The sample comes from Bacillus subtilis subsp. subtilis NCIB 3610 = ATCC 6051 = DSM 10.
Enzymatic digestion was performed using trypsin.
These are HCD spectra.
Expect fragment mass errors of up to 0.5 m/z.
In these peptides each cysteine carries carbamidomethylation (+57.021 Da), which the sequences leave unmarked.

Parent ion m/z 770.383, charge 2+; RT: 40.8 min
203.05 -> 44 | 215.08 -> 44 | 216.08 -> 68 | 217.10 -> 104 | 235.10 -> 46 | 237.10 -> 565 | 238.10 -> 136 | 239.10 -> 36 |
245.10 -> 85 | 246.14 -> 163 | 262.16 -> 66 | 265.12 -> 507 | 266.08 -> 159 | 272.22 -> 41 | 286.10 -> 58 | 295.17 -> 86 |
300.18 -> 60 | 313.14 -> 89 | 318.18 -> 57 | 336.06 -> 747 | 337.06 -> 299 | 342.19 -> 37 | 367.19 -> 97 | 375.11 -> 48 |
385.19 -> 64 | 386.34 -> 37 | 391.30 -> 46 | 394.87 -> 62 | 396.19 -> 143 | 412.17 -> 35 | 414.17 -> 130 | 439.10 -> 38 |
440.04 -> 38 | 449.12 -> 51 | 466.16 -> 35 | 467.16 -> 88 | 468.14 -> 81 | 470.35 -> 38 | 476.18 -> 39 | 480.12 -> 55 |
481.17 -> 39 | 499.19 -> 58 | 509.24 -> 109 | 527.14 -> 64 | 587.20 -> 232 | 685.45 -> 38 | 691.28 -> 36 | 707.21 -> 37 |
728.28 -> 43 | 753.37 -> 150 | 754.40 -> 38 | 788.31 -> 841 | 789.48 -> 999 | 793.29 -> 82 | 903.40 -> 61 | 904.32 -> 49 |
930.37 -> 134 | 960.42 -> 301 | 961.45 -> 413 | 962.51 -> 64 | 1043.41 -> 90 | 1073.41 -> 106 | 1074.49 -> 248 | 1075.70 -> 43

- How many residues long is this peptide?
  14 residues long.

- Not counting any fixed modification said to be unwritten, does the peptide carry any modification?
  Negative.

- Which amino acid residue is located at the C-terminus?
  Arginine (R).

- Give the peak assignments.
  m/z 237.10: a2
m/z 245.10: y2-NH3
m/z 262.16: y2
m/z 265.12: b2
m/z 318.18: b3-H2O
m/z 336.06: b3
m/z 375.11: y3
m/z 439.10: a4
m/z 449.12: b4-H2O
m/z 467.16: b4
m/z 476.18: y4
m/z 587.20: y5-NH3
m/z 691.28: y6
m/z 788.31: y7
m/z 903.40: y8
m/z 960.42: y9
m/z 1073.41: y10

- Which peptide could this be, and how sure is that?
  TYAMIGDPSQTISR
How sure: 0.99

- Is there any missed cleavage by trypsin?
  Count: 0.

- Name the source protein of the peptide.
  Alkyl hydroperoxide reductase C (ahpC, P80239), residues 93 to 106.